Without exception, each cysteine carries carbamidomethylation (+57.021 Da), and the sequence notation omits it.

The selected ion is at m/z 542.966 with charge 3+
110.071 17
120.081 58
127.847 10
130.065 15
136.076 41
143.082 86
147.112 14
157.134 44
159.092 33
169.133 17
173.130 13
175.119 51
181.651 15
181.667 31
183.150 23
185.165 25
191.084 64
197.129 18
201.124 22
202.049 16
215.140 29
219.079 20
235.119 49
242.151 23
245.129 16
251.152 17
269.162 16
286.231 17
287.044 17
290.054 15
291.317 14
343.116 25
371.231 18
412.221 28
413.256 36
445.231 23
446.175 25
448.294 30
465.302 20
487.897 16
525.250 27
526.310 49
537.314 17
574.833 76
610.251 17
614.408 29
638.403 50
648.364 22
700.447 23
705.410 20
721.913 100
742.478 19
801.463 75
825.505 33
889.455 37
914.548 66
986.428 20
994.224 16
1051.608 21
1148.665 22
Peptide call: SMLFPHLYGPLPVR [very strong, 99%]
Formula: C78H119N19O17S; Calculated mass: 1625.8752 Da; Backbone bonds with an ion: 8 of 13; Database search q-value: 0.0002; Source protein: Glutathione S-transferase domain-containing protein (Rv2705c, O07206); Protein positions: 86-99; Taxon: Mycobacterium tuberculosis; Observed mass: 1625.876 Da; Residues whose order the peaks leave open: S1-M2, G9-V13
Annotated peaks: y10^2 at 574.833, y7 at 801.463, y8 at 914.548, a2 at 191.084, Imm-F at 120.081, y1 at 175.119, y6 at 638.403, y9^2 at 526.310, Imm-Y at 136.076, y11^2 at 648.364, y10 at 1148.665, y9 at 1051.608, b2 at 219.079, Imm-H at 110.071

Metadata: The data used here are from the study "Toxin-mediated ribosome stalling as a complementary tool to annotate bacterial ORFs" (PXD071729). Taxonomy: Mycobacterium tuberculosis H37Rv. The digesting enzyme was trypsin. Instrument of acquisition: Orbitrap Eclipse.